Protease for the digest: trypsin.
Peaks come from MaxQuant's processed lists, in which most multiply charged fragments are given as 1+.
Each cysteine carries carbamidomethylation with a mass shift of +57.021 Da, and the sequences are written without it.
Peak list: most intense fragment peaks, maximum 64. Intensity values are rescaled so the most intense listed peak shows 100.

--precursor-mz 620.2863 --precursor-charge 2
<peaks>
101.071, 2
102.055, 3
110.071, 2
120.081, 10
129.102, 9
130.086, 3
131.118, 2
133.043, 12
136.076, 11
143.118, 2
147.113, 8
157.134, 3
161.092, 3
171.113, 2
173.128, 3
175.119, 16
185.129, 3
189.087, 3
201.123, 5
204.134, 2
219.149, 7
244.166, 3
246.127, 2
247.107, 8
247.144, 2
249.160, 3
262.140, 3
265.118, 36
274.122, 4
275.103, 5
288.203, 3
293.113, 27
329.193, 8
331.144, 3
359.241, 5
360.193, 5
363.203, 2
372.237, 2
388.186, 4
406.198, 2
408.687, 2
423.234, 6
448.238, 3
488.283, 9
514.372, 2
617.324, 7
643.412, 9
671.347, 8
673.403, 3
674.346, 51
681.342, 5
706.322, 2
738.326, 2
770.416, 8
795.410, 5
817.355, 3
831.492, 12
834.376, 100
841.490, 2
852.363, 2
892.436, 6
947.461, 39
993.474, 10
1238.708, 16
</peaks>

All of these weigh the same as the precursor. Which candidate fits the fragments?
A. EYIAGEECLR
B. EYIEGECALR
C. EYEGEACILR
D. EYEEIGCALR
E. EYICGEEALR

Option E: EYICGEEALR.

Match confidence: high, 99%
Fragment ions: y1 175.119 | y2 288.203 | y3 359.241 | y4 488.283 | y5 617.324 | y6 674.346 | y7 834.376 | y8 947.461 | b2 293.113 | b3 406.198 | y7-NH3 817.355 | y7-H2O(2+) 408.687 | b2-H2O 275.103 | b3-H2O 388.186 | a1 102.055 | a2 265.118 | internal AL-CO 157.134 | internal AL 185.129 | internal IC-CO 246.127 | internal IC 274.122 | internal ICG 331.144 | Imm-C(cam) 133.043 | Imm-Y 136.076